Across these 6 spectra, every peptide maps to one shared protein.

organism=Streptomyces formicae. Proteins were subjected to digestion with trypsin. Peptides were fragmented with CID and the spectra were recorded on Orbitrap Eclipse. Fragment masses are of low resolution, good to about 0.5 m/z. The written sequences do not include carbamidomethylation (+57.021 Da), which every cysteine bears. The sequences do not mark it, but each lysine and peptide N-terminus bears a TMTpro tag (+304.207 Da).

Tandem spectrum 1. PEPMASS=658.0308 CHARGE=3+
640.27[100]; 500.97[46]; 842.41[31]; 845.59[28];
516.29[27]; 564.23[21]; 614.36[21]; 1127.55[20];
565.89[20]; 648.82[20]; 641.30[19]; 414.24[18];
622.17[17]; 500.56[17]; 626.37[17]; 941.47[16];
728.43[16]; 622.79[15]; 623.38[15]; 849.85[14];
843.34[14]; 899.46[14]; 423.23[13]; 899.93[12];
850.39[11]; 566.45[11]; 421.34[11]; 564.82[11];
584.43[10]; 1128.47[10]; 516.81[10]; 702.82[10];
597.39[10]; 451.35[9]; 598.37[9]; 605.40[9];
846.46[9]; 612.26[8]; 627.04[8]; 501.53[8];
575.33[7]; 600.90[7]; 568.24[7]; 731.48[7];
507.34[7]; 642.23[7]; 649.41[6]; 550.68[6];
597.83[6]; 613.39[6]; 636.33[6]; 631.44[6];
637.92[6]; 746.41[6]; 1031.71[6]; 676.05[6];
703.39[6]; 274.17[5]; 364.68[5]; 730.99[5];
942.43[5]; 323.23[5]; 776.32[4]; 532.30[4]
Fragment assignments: 274.17 is y_2 +VR; 421.34 is y_3 +F; 568.24 is y_4 +F; 364.68 is y_5 2+ +C; 842.41 is y_6 +N; 941.47 is y_7 +V; 1127.55 is y_8 +W; 564.23 is y_8 2+; 746.41 is b_5; 845.59 is b_6 +V; 1031.71 is b_7 +W; 516.29 is b_7 2+; 565.89 is b_8 2+ +V; 622.79 is b_9 2+ +N; 702.82 is b_10 2+ +C; 849.85 is b_12 2+ +FF; 899.46 is b_13 2+ +V; 507.34 is b_7-H2O 2+; 843.34 is y_6 isotope; 846.46 is b_6 isotope; 942.43 is y_7 isotope; 1128.47 is y_8 isotope
Call: LVAGTVWVNCFFVR
Posterior probability: 99%
Other possibilities: none

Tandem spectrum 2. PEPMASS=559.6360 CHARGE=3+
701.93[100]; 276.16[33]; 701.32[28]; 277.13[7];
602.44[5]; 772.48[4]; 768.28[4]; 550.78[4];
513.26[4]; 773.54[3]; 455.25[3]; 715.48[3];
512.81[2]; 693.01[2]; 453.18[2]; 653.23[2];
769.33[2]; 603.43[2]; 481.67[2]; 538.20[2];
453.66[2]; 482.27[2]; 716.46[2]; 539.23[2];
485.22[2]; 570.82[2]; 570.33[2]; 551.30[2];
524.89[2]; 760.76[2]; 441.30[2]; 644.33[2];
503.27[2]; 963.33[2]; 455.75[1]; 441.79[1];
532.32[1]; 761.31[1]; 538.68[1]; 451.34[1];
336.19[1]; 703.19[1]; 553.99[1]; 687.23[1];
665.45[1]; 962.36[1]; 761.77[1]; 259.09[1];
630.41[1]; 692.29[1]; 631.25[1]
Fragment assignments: 276.16 is y_2 +TR; 653.23 is y_5 +DFD; 768.28 is y_6 +D; 453.18 is y_7 2+ +H; 481.67 is y_8 2+ +G; 602.44 is b_3 +LLA; 715.48 is b_4 +L; 772.48 is b_5 +G; 455.25 is b_6 2+ +H; 512.81 is b_7 2+ +D; 701.32 is b_10 2+ +DFD; 603.43 is b_3 isotope; 769.33 is y_6 isotope
Call: LLALGHDDFDTR
Posterior probability: 99%
Other possibilities: none

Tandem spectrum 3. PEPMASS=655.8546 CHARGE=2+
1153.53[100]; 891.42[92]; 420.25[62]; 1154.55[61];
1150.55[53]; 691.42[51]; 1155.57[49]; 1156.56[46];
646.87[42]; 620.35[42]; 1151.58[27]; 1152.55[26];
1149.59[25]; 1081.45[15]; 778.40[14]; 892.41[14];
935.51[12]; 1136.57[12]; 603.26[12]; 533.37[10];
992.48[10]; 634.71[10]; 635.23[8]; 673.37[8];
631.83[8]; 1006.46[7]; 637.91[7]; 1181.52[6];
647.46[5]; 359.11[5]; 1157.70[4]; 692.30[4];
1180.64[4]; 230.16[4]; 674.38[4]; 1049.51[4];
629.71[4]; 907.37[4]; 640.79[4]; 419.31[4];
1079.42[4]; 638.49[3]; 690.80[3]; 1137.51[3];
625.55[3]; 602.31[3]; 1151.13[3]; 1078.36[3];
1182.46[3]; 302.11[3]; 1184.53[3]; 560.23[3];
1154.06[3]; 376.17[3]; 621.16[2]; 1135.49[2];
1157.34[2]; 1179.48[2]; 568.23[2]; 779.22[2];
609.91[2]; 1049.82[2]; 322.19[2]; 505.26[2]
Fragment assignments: 376.17 is y_4; 778.40 is y_8; 891.42 is y_9 +L; 420.25 is b_1 +D; 533.37 is b_2 +L; 935.51 is b_6; 992.48 is b_7 +G; 1049.51 is b_8 +G; 1136.57 is b_9 +S; 359.11 is y_4-NH3; 603.26 is y_6-NH3; 620.35 is y_6 or b_3; 673.37 is b_4-H2O or y_7-H2O; 691.42 is b_4 or y_7; 646.87 is p-H2O 2+; 779.22 is y_8 isotope; 892.41 is y_9 isotope; 1137.51 is b_9 isotope
Call: DLSAPFGGSR
Posterior probability: 99%
Other possibilities: none

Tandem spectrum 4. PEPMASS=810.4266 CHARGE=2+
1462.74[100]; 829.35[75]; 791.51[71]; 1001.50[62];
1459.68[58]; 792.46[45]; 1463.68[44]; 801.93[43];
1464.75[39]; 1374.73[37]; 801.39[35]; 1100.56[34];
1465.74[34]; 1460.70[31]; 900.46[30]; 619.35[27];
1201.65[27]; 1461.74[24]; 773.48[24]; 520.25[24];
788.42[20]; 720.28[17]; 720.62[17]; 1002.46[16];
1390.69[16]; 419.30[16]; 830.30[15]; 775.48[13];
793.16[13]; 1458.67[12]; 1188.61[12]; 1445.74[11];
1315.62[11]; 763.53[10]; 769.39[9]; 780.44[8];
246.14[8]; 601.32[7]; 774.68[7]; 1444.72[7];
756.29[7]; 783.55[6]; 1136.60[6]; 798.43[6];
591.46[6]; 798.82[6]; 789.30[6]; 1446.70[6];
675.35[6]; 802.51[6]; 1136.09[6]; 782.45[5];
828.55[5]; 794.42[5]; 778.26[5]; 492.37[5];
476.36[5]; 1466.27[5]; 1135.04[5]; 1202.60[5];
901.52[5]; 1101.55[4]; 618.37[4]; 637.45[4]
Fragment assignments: 246.14 is y_2 +AR; 618.37 is y_5 +WGE; 675.35 is y_6 +G; 829.35 is y_8 +PG; 900.46 is y_9 +A; 1001.50 is y_10 +T; 1100.56 is y_11 +V; 1201.65 is y_12 +T; 419.30 is b_1 +N; 520.25 is b_2 +T; 619.35 is b_3 +V; 720.28 is b_4 +T; 791.51 is b_5 +A; 1188.61 is b_9; 1374.73 is b_11 +GE; 1445.74 is b_12 +A; 773.48 is b_5-H2O; 492.37 is a_2; 591.46 is a_3; 763.53 is a_5; 801.39 is p-H2O 2+; 792.46 is b_5 isotope; 830.30 is y_8 isotope; 901.52 is y_9 isotope; 1002.46 is y_10 isotope; 1101.55 is y_11 isotope; 1202.60 is y_12 isotope; 1446.70 is b_12 isotope
Call: NTVTAPGGWGEAR
Posterior probability: 99%
Other possibilities: none

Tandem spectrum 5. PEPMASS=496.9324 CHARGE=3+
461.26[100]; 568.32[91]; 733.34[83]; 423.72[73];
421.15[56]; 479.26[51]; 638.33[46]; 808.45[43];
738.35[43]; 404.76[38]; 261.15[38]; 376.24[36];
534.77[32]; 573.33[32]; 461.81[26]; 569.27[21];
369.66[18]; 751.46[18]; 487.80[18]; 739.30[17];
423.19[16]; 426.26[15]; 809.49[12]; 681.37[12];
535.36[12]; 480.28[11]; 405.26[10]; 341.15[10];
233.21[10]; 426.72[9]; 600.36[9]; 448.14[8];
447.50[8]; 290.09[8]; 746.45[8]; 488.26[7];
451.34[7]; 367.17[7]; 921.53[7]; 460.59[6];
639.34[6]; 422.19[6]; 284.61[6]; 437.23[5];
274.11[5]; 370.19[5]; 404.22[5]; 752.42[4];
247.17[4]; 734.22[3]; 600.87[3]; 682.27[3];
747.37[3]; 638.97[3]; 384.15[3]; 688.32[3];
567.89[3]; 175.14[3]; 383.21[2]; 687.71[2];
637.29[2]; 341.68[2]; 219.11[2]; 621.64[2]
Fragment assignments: 175.14 is y_1 +R; 290.09 is y_2 +D; 421.15 is y_3 +M; 568.32 is y_4 +F; 284.61 is y_4 2+; 681.37 is y_5 +L; 341.15 is y_5 2+; 738.35 is y_6 +G; 369.66 is y_6 2+; 426.26 is y_7 2+ +L; 638.33 is b_3 +DAF; 751.46 is b_4 +L; 808.45 is b_5 +G; 404.76 is b_5 2+; 921.53 is b_6 +L; 461.26 is b_6 2+; 534.77 is b_7 2+ +F; 600.36 is b_8 2+ +M; 422.19 is y_3 isotope; 569.27 is y_4 isotope; 682.27 is y_5 isotope; 739.30 is y_6 isotope; 752.42 is b_4 isotope; 809.49 is b_5 isotope
Call: DAFLGLFMDR
Posterior probability: 99%
Other possibilities: none

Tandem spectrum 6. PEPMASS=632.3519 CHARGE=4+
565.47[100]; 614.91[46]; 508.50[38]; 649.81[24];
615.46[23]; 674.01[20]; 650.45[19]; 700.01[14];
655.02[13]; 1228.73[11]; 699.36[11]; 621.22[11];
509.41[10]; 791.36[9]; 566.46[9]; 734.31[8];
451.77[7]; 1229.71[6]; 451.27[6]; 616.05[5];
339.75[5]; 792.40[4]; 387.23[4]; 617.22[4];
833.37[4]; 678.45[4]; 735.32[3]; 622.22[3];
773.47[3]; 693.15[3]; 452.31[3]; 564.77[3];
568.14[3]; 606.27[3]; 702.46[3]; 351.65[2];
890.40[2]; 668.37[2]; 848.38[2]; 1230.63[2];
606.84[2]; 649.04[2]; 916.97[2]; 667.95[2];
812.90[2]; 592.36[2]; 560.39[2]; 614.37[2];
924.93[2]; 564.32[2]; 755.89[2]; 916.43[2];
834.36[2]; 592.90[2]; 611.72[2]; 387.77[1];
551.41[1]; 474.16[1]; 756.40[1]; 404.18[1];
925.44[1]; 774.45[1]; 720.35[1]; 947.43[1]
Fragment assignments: 451.27 is y_1 +K; 508.50 is y_2 +G; 565.47 is y_3 +G; 678.45 is y_4 +L; 339.75 is y_4 2+; 649.81 is y_9 2+; 699.36 is y_10 2+ +V; 702.46 is b_5; 773.47 is b_6 +A; 1228.73 is b_10; 614.91 is b_10 2+; 509.41 is y_2 isotope; 566.46 is y_3 isotope; 774.45 is b_6 isotope; 1229.71 is b_10 isotope
Call: IAAAAAENLVPCSFELGGK
Posterior probability: 99%
Other possibilities: none

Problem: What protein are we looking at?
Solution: 5-carboxymethyl-2-hydroxymuconate semialdehyde dehydrogenase (KY5_2590c, A0A291Q7U1).

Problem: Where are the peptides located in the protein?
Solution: LLALGHDDFDTR (139-150), IAAAAAENLVPCSFELGGK (255-273), DAFLGLFMDR (316-325), LVAGTVWVNCFFVR (449-462), DLSAPFGGSR (463-472), NTVTAPGGWGEAR (493-505).

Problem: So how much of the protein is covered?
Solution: 78 of 507 residues (15%).